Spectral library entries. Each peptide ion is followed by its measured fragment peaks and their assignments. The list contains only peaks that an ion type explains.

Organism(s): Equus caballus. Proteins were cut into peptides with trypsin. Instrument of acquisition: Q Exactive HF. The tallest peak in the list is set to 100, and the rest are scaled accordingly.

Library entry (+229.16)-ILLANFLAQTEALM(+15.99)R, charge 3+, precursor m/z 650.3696
120.081, 100 <imm F>; 754.502, 80 <b5>; 640.459, 36 <b4>; 569.422, 35 <b3>; 871.462, 32 <y8-CH4SO>; 901.570, 24 <b6>
456.338, 23 <b2>; 672.367, 17 <y6-CH4SO>; 800.425, 14 <y7-CH4SO>; 343.254, 14 <b1>; 230.170, 12 <whole tag>; 442.277, 12 <y4-CH4SO>
175.119, 11 <y1>; 571.319, 10 <y5-CH4SO>; 873.575, 9 <a6>; 736.366, 8 <y6>; 726.507, 7 <a5>; 506.275, 7 <y4>
984.546, 6 <y9-CH4SO>; 935.461, 6 <y8>; 186.087, 5 <internal AN>; 315.259, 5 <a1>; 635.318, 5 <y5>; 200.103, 4 <internal AQ>
258.156, 4 <y2-CH4SO>; 864.424, 4 <y7>; 371.240, 3 <y3-CH4SO>; 302.134, 3 <internal TEA>; 213.087, 3 <internal TE-H2O>; 231.097, 3 <internal TE>
1014.654, 3 <b7>; 322.154, 3 <y2>; 157.133, 3 <internal LA-CO>; 435.238, 3 <y3>; 158.092, 2 <y1-NH3>; 423.710, 2 <y7-H2O++>
185.128, 2 <internal LA>; 541.427, 2 <a3>; 1085.693, 2 <b8>
Confidence: 0.99

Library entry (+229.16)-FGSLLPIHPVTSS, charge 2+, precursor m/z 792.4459
747.459, 100 <b5>; 110.071, 96 <imm H>; 957.595, 50 <b7>; 634.375, 44 <b4>; 169.133, 30 <internal PV-CO>; 197.128, 22 <internal PV>
230.170, 20 <whole tag>; 521.291, 16 <b3>; 929.600, 16 <a7>; 844.512, 15 <b6>; 298.176, 14 <internal PVT>; 490.250, 14 <y5>
606.380, 13 <a4>; 235.118, 12 <internal HP>; 189.087, 10 <internal TS>; 719.464, 10 <a5>; 294.129, 8 <y3>; 609.298, 8 <y6-H2O>
547.831, 8 <b8++>; 1094.655, 7 <b8>; 348.202, 6 <internal PIH>; 1066.659, 6 <a8>; 120.081, 5 <imm F>; 377.238, 5 <b1>
280.165, 4 <internal PVT-H2O>; 385.207, 4 <internal PVTS>; 193.082, 4 <y2>; 472.239, 4 <y5-H2O>; 596.357, 4 <b9++>; 627.309, 4 <y6>
334.186, 3 <internal HPV>; 201.123, 3 <internal SL>; 434.259, 3 <b2>; 616.365, 3 <b4-H2O>; 349.243, 2 <a1>; 645.892, 2 <b10++>
Confidence: 0.99

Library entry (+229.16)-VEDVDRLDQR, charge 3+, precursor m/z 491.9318
303.177, 100 <y2>; 573.308, 46 <b3>; 586.311, 43 <b8++>; 175.119, 21 <y1>; 230.170, 15 <whole tag>; 451.246, 14 <y7++>
286.151, 14 <y2-NH3>; 344.198, 11 <y5++>; 458.280, 11 <b2>; 329.238, 10 <b1>; 385.219, 9 <internal DRL>; 112.087, 9 <imm R-NH3>
472.255, 8 <b6++>; 787.403, 8 <b5>; 785.387, 8 <y6-NH3>; 285.167, 8 <y2-H2O>; 531.288, 7 <y4>; 158.092, 6 <y1-NH3>
672.375, 5 <b4>; 418.204, 5 <y3>; 301.244, 5 <a1>; 926.476, 3 <b6-NH3>; 500.246, 3 <y8-NH3++>; 157.108, 3 <y1-H2O>
670.362, 2 <y5-NH3>; 999.479, 2 <y8-NH3>
Confidence: 0.99

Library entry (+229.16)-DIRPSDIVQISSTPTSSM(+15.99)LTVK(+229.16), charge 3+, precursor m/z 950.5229
230.170, 100 <whole tag>; 627.356, 76 <b9++>; 376.275, 70 <y1>; 576.391, 45 <y3>; 1144.677, 36 <y9-CH4SO>; 475.343, 31 <y2>
683.898, 28 <b10++>; 457.250, 27 <b6++>; 727.411, 25 <b11++>; 761.924, 24 <b12-H2O++>; 812.448, 20 <b13-H2O++>; 1208.676, 16 <y9>
563.326, 15 <b8++>; 1253.704, 14 <b9>; 859.541, 14 <y6-CH4SO>; 946.572, 13 <y7-CH4SO>; 913.493, 12 <b6>; 772.512, 12 <y5-CH4SO>
558.381, 12 <y3-H2O>; 770.930, 11 <b12++>; 1125.646, 10 <b8>; 718.408, 10 <b11-H2O++>; 821.453, 10 <b13++>; 604.841, 10 <y9++>
Confidence: 0.99

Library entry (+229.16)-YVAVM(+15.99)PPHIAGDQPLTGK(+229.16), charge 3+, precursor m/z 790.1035
744.482, 100 <y5>; 662.407, 94 <b4>; 809.443, 92 <b5>; 230.170, 89 <whole tag>; 745.442, 71 <b5-CH4SO>; 563.339, 66 <b3>
1115.626, 54 <y9>; 110.072, 54 <imm H>; 534.345, 53 <y3>; 570.807, 49 <b8++>; 433.297, 45 <y2>; 855.514, 34 <y6-NH3>
1044.589, 33 <y8>; 393.233, 29 <b1>; 492.302, 27 <b2>; 780.941, 23 <y13++ isotope>; 872.540, 22 <y6>; 780.440, 21 <y13++>
376.275, 20 <y1>; 634.412, 18 <a4>; 1228.710, 18 <y10>; 207.124, 18 <internal PH-CO>; 647.429, 16 <y4>; 365.238, 16 <a1>
748.892, 14 <b12++>; 662.868, 14 <b10++>; 627.348, 13 <b9++>; 332.172, 12 <internal PPH>; 606.346, 11 <y10-NH3++>; 987.568, 11 <y7>
464.306, 10 <a2>; 812.921, 10 <b13++>; 235.119, 10 <internal PH>; 854.527, 9 <y6-H2O>
Confidence: 0.99